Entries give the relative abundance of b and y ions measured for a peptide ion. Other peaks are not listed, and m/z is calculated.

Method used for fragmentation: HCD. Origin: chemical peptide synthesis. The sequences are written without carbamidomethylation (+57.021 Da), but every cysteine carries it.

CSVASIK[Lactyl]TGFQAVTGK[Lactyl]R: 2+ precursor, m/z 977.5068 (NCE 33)
    Peak: 175.119, Intensity: 61 "y1"
    Peak: 432.257, Intensity: 31 "y3"
    Peak: 533.304, Intensity: 51 "y4"
    Peak: 632.373, Intensity: 19 "y5"
    Peak: 703.410, Intensity: 24 "y6"
    Peak: 831.468, Intensity: 24 "y7"
    Peak: 978.537, Intensity: 25 "y8"
    Peak: 1035.558, Intensity: 64 "y9"
    Peak: 1136.606, Intensity: 93 "y10"
    Peak: 1336.722, Intensity: 100 "y11"
    Peak: 1449.806, Intensity: 23 "y12"
    Peak: 1536.838, Intensity: 39 "y13"
    Peak: 1607.875, Intensity: 27 "y14"

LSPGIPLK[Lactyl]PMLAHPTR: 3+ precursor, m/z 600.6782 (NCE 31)
    Peak: 175.119, Intensity: 21 "y1"
    Peak: 201.123, Intensity: 24 "b2"
    Peak: 255.643, Intensity: 3 "y4^2+"
    Peak: 291.161, Intensity: 2 "y5^2+"
    Peak: 298.176, Intensity: 5 "b3"
    Peak: 347.703, Intensity: 2 "y6^2+"
    Peak: 373.219, Intensity: 24 "y3"
    Peak: 413.224, Intensity: 3 "y7^2+"
    Peak: 461.750, Intensity: 18 "y8^2+"
    Peak: 468.282, Intensity: 7 "b5"
    Peak: 488.297, Intensity: 1 "b9^2+"
    Peak: 510.278, Intensity: 19 "y4"
    Peak: 561.808, Intensity: 26 "y9^2+"
    Peak: 581.315, Intensity: 18 "y5"
    Peak: 610.360, Intensity: 1 "b11^2+"
    Peak: 618.350, Intensity: 100 "y10^2+"
    Peak: 645.878, Intensity: 1 "b12^2+"
    Peak: 666.876, Intensity: 83 "y11^2+"
    Peak: 678.419, Intensity: 6 "b7"
    Peak: 694.399, Intensity: 9 "y6"
    Peak: 714.408, Intensity: 4 "b13^2+"
    Peak: 723.419, Intensity: 4 "y12^2+"
    Peak: 751.929, Intensity: 1 "y13^2+"
    Peak: 800.456, Intensity: 4 "y14^2+"
    Peak: 825.440, Intensity: 11 "y7"
    Peak: 878.535, Intensity: 1 "b8"
    Peak: 922.493, Intensity: 99 "y8"
    Peak: 1122.609, Intensity: 12 "y9"
    Peak: 1235.693, Intensity: 3 "y10"
    Peak: 1332.746, Intensity: 6 "y11"

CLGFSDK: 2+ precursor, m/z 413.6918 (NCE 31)
    Peak: 147.113, Intensity: 18 "y1"
    Peak: 248.624, Intensity: 1 "y4^2+"
    Peak: 262.140, Intensity: 13 "y2"
    Peak: 274.122, Intensity: 11 "b2"
    Peak: 277.134, Intensity: 1 "y5^2+"
    Peak: 331.143, Intensity: 11 "b3"
    Peak: 333.676, Intensity: 1 "y6^2+"
    Peak: 349.172, Intensity: 23 "y3"
    Peak: 496.240, Intensity: 7 "y4"
    Peak: 553.262, Intensity: 100 "y5"
    Peak: 666.346, Intensity: 16 "y6"
    Peak: 680.271, Intensity: 1 "b6"

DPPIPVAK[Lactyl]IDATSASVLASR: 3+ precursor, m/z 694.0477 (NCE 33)
    Peak: 175.119, Intensity: 41 "y1"
    Peak: 213.087, Intensity: 46 "b2"
    Peak: 262.151, Intensity: 15 "y2"
    Peak: 310.140, Intensity: 80 "b3"
    Peak: 333.188, Intensity: 29 "y3"
    Peak: 423.224, Intensity: 64 "b4"
    Peak: 445.753, Intensity: 17 "b8^2+"
    Peak: 446.272, Intensity: 49 "y4"
    Peak: 520.277, Intensity: 6 "b5"
    Peak: 545.341, Intensity: 30 "y5"
    Peak: 595.327, Intensity: 4 "b11^2+"
    Peak: 619.345, Intensity: 10 "b6"
    Peak: 632.373, Intensity: 82 "y6"
    Peak: 690.382, Intensity: 24 "b7"
    Peak: 703.410, Intensity: 68 "y7"
    Peak: 790.442, Intensity: 100 "y8"
    Peak: 829.460, Intensity: 8 "y16^2+"
    Peak: 890.498, Intensity: 56 "b8"
    Peak: 891.489, Intensity: 92 "y9"
    Peak: 962.527, Intensity: 37 "y10"
    Peak: 1003.582, Intensity: 19 "b9"
    Peak: 1077.553, Intensity: 67 "y11"
    Peak: 1118.609, Intensity: 9 "b10"
    Peak: 1189.646, Intensity: 13 "b11"
    Peak: 1190.638, Intensity: 30 "y12"
    Peak: 1290.694, Intensity: 5 "b12"
    Peak: 1461.791, Intensity: 10 "y14"

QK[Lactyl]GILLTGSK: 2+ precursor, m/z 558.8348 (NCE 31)
    Peak: 147.113, Intensity: 100 "y1"
    Peak: 234.145, Intensity: 20 "y2"
    Peak: 291.166, Intensity: 16 "y3"
    Peak: 329.182, Intensity: 16 "b2"
    Peak: 386.203, Intensity: 52 "b3"
    Peak: 392.214, Intensity: 18 "y4"
    Peak: 494.806, Intensity: 5 "y9^2+"
    Peak: 499.287, Intensity: 32 "b4"
    Peak: 505.298, Intensity: 22 "y5"
    Peak: 612.372, Intensity: 1 "b5"
    Peak: 618.382, Intensity: 28 "y6"
    Peak: 731.466, Intensity: 3 "y7"
    Peak: 788.488, Intensity: 44 "y8"
    Peak: 988.604, Intensity: 5 "y9"

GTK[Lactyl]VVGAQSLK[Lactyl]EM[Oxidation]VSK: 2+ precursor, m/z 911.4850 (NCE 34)
    Peak: 147.113, Intensity: 20 "y1"
    Peak: 234.145, Intensity: 17 "y2"
    Peak: 359.193, Intensity: 100 "b3"
    Peak: 458.261, Intensity: 23 "b4"
    Peak: 480.249, Intensity: 19 "y4"
    Peak: 609.291, Intensity: 13 "y5"
    Peak: 809.407, Intensity: 22 "y6"
    Peak: 1009.523, Intensity: 15 "y8"
    Peak: 1265.641, Intensity: 51 "y11"
    Peak: 1364.709, Intensity: 41 "y12"
    Peak: 1463.777, Intensity: 13 "y13"